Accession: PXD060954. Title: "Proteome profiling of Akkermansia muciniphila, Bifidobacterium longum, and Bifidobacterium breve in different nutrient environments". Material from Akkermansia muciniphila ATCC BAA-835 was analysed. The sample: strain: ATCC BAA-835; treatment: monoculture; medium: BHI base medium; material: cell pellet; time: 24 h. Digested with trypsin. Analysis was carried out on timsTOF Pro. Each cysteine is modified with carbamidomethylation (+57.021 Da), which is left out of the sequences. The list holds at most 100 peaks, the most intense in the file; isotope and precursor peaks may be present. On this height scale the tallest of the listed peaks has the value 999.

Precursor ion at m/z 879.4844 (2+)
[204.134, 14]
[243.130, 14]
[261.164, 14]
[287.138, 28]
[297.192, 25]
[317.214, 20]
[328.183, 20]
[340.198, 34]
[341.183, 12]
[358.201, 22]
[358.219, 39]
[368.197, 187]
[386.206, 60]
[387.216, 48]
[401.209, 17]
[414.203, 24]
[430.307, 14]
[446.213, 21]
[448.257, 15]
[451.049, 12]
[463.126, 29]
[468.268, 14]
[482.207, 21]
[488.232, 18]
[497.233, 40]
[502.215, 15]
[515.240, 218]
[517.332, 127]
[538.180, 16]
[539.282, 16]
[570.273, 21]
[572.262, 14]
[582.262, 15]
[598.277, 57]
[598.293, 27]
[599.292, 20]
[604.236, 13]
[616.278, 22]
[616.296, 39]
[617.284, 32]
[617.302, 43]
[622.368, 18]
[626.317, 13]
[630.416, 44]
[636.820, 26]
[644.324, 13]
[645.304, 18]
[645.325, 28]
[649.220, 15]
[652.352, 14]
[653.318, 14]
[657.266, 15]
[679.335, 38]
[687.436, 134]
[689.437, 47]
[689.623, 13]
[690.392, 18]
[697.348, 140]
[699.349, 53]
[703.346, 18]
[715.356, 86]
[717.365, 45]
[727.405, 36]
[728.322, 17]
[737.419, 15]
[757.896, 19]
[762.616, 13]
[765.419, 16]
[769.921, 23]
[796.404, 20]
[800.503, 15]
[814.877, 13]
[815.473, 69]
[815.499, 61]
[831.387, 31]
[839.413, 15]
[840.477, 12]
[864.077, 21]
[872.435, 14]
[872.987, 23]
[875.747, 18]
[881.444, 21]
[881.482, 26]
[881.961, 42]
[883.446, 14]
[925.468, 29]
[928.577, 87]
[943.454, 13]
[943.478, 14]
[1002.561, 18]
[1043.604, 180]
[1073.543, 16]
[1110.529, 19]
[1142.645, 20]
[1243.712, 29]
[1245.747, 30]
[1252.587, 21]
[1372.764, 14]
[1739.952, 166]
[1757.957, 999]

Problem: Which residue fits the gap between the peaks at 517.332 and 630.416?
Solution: Between the peaks lies a gap of 113.084, matching leucine or isoleucine (L/I), for which the residue mass is 113.084.

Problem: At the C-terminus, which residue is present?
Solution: Lysine, i.e. K.

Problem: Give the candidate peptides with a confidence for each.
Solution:
  AGGTVETVDLQGLSLLGK: 99%

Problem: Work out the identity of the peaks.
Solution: 204.134 [y2], 317.214 [y3], 430.307 [y4], 517.332 [y5], 630.416 [y6], 687.436 [y7], 815.499 [y8], 928.577 [y9], 1043.604 [y10], 1243.712 [y12], 622.368 [y12^2+], 1372.764 [y13], 287.138 [b4], 386.206 [b5], 515.240 [b6], 616.296 [b7], 715.356 [b8], 943.478 [b10], 727.405 [y14-H2O^2+], 368.197 [b5-H2O], 497.233 [b6-H2O], 598.277 [b7-H2O], 697.348 [b8-H2O], 925.468 [b10-H2O], 1110.529 [b12-H2O], 1757.957 [precursor], 328.183 [internal VDL]

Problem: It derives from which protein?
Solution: Nucleoside-diphosphate sugar epimerase (Amuc_0441, B2UNG7), residues 28 to 45.

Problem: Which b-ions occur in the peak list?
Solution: b4, b5, b6, b7, b8 and b10.

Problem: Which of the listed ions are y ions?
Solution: y2, y3, y4, y5, y6, y7, y8, y9, y10, y12 and y13.

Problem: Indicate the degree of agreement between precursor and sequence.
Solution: Taking 879.4858 as the calculated m/z, the error equals -1.6 ppm.